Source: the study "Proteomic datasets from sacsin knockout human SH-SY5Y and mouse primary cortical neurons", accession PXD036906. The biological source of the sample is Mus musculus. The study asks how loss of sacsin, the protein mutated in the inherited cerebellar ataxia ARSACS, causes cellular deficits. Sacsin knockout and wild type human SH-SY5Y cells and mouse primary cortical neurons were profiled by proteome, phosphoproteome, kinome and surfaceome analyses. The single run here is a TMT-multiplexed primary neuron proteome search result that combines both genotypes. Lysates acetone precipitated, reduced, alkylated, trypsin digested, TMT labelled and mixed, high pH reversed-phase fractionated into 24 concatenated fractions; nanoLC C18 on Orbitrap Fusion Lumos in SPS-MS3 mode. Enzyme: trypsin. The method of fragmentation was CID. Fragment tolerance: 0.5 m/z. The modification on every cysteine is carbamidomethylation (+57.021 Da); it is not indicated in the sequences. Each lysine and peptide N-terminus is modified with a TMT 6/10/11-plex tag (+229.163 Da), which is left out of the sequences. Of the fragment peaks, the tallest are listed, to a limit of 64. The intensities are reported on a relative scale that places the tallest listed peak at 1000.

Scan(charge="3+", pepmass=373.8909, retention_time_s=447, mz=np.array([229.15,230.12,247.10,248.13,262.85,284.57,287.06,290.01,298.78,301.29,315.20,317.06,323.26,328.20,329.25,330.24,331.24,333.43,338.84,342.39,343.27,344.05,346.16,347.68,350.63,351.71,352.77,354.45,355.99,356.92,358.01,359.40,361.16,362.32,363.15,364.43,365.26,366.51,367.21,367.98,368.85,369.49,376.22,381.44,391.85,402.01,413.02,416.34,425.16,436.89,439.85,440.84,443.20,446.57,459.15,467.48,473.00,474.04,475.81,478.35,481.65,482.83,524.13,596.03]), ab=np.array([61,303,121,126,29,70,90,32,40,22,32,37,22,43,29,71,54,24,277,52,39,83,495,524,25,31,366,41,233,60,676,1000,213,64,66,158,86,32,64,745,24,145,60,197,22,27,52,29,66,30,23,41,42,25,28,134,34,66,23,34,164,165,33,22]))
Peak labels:
358.01 → b1
367.98 → prec-H2O^3
Candidate peptides:
- QTHVHLR: 0.90
Modified residues: only the fixed ones
Backbone bonds with an ion: 1 of 6
Taxon: Mus musculus